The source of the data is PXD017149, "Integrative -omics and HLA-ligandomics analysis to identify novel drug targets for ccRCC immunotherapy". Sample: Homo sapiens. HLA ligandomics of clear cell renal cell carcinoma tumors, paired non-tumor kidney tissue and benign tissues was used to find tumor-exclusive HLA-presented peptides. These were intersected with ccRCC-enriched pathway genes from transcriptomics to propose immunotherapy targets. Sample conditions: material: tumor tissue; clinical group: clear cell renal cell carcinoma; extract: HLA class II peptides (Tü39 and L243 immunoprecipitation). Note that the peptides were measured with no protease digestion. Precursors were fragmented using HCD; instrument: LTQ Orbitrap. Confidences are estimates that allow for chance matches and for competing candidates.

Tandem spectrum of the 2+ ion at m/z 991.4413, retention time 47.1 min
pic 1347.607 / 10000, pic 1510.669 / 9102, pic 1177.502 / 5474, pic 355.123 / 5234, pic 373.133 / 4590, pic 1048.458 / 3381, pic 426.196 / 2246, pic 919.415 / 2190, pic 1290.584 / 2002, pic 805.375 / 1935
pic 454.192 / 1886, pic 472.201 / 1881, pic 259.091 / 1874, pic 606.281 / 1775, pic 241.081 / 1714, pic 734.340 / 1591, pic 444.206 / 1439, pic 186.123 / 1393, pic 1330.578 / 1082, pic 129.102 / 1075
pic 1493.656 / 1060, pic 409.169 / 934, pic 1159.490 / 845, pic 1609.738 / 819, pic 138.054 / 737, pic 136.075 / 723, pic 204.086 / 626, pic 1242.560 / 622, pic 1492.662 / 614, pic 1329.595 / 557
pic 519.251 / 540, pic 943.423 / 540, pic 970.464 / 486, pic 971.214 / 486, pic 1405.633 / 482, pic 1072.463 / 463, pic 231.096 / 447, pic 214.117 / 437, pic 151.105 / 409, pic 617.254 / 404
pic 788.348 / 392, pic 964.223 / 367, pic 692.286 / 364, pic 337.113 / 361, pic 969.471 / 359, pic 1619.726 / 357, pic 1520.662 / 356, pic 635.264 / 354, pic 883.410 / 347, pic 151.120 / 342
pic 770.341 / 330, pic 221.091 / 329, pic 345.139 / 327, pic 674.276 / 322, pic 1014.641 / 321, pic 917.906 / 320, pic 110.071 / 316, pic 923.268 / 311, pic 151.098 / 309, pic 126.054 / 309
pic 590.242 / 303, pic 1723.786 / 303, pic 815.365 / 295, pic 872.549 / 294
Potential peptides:
* EENVYGLEENAQSRQES	firm
Calculated monoisotopic mass: 1980.8661 Da
Mass error: +1.0 ppm
Intensity explained: 83%
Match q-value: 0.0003
Stretches of unproven order: Q15-S17
Annotation:
pic 1347.607 / 10000 "y12", pic 1510.669 / 9102 "y13", pic 1177.502 / 5474 "b10", pic 355.123 / 5234 "b3-H2O", pic 373.133 / 4590 "b3", pic 1048.458 / 3381 "y9", pic 426.196 / 2246 "?", pic 919.415 / 2190 "y8", pic 1290.584 / 2002 "y11", pic 805.375 / 1935 "b7"
pic 454.192 / 1886 "b4-H2O", pic 472.201 / 1881 "b4", pic 259.091 / 1874 "b2", pic 606.281 / 1775 "y5", pic 241.081 / 1714 "b2-H2O", pic 734.340 / 1591 "y6", pic 444.206 / 1439 "a4", pic 186.123 / 1393 "internal NV-CO", pic 1330.578 / 1082 "y12-NH3", pic 129.102 / 1075 "?"
pic 1493.656 / 1060 "y13-NH3", pic 409.169 / 934 "?", pic 1159.490 / 845 "b10-H2O", pic 1609.738 / 819 "y14", pic 138.054 / 737 "?", pic 136.075 / 723 "imm Y", pic 204.086 / 626 "?", pic 1242.560 / 622 "?", pic 1492.662 / 614 "y13-H2O", pic 1329.595 / 557 "y12-H2O"
pic 519.251 / 540 "y4", pic 943.423 / 540 "?", pic 970.464 / 486 "?", pic 971.214 / 486 "?", pic 1405.633 / 482 "?", pic 1072.463 / 463 "?", pic 231.096 / 447 "a2", pic 214.117 / 437 "internal NV", pic 151.105 / 409 "?", pic 617.254 / 404 "b5-H2O"
pic 788.348 / 392 "b7-NH3", pic 964.223 / 367 "?", pic 692.286 / 364 "b6", pic 337.113 / 361 "?", pic 969.471 / 359 "?", pic 1619.726 / 357 "b14", pic 1520.662 / 356 "?", pic 635.264 / 354 "b5", pic 883.410 / 347 "?", pic 151.120 / 342 "?"
pic 770.341 / 330 "?", pic 221.091 / 329 "internal YG", pic 345.139 / 327 "a3", pic 674.276 / 322 "b6-H2O", pic 1014.641 / 321 "?", pic 917.906 / 320 "y16-H2O++", pic 110.071 / 316 "?", pic 923.268 / 311 "?", pic 151.098 / 309 "?", pic 126.054 / 309 "?"
pic 590.242 / 303 "?", pic 1723.786 / 303 "y15", pic 815.365 / 295 "?", pic 872.549 / 294 "?"